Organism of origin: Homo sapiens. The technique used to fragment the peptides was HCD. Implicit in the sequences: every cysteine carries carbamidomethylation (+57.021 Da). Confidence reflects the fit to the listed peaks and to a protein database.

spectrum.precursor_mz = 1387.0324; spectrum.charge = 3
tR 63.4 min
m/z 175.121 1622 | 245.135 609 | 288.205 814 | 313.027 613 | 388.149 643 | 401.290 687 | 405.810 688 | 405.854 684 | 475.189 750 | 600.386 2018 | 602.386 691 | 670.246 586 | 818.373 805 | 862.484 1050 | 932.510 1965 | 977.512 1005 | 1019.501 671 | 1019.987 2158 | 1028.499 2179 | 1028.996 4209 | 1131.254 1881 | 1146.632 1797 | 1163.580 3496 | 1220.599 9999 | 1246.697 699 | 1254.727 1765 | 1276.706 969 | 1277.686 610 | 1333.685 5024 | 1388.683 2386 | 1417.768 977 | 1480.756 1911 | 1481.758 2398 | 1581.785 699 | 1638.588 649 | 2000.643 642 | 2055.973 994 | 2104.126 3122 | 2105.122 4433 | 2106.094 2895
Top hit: [Acetyl]-GGTFDISILEIQKGVFEVKSTNGDTFLGGEDFDQALLR (0.85)
Modified residues: acetylation on the N-terminus | Chemical formula: C186H288N46O62 | Calculated monoisotopic mass: 4158.0797 Da | Error: -1.0 ppm | Protein: Stress-70 protein, mitochondrial (HSPA9, P38646) | Protein positions: 247-284 | Measured neutral mass: 4158.075 Da
Peak labels: y1 = 175.12; y2 = 288.21; y3 = 401.29; y5 = 600.39; y7 = 862.48; y8 = 977.51; y10 = 1163.58; y11 = 1220.60; y12 = 1333.69; y13 = 1480.76; y19 = 2055.97; y19 2+ = 1028.50; y19-NH3 2+ = 1019.99; internal TNGD = 388.15; y19 2+ 13C = 1029.00; y13 13C = 1481.76